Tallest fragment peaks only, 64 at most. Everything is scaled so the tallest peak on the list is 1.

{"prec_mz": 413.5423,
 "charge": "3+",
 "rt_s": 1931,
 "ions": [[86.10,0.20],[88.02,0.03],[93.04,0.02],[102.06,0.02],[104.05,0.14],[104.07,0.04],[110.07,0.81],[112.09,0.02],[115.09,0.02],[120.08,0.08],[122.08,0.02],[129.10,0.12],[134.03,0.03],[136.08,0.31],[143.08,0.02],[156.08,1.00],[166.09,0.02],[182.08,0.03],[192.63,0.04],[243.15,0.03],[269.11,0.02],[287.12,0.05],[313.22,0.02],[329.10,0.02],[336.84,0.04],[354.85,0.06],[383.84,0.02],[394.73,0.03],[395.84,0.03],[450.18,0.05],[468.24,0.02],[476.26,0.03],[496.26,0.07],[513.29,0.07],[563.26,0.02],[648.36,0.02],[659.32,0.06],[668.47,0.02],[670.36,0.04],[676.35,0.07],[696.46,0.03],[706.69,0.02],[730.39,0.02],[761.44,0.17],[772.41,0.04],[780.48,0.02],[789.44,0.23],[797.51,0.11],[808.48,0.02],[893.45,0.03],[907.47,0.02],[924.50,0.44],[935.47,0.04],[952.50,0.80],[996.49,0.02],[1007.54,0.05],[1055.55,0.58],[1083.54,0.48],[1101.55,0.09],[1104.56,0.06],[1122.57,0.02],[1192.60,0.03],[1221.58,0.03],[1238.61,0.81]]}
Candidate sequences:
* RAREYIYMH - confident
Modifications: none; Theoretical neutral mass: 1237.6026 Da; Share of listed intensity explained: 83%; From protein: Kelch-like ECH-associated protein 1 (KEAP1, Q14145); Precursor neutral mass: 1237.605 Da; Residues whose order the peaks leave open: R1-R3
Ions assigned: 156.08 (y1 +H), 287.12 (y2 +M), 450.18 (y3 +Y), 563.26 (y4 +I), 192.63 (b3^2+ +RAR), 513.29 (b4 +E), 676.35 (b5 +Y), 789.44 (b6 +I), 952.50 (b7 +Y), 1083.54 (b8 +M), 269.11 (y2-H2O), 496.26 (b4-NH3), 659.32 (b5-NH3), 772.41 (b6-NH3), 935.47 (b7-NH3), 468.24 (b7-NH3^2+), 648.36 (a5), 761.44 (a6), 924.50 (a7), 1055.55 (a8), 1238.61 (precursor), 86.10 (imm L/I), 102.06 (imm E), 104.05 (imm M), 110.07 (imm H), 112.09 (imm R-NH3), 136.08 (imm Y)

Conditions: Species in the dataset: Homo sapiens and Human immunodeficiency virus 1. The sample: strain: CD4.221-C*12:02; material: B lymphoblastoid cells; treatment: HIV-1 NL4-3 PolV472A infection; genotype: virus Pol V472A mutant; time: 3 days post infection; extract: HLA class I peptides (W6/32 immunoprecipitation); fraction: odd fraction pool. Data were acquired on peptides that had not been treated with a protease. Instrument for these spectra: Q Exactive HF.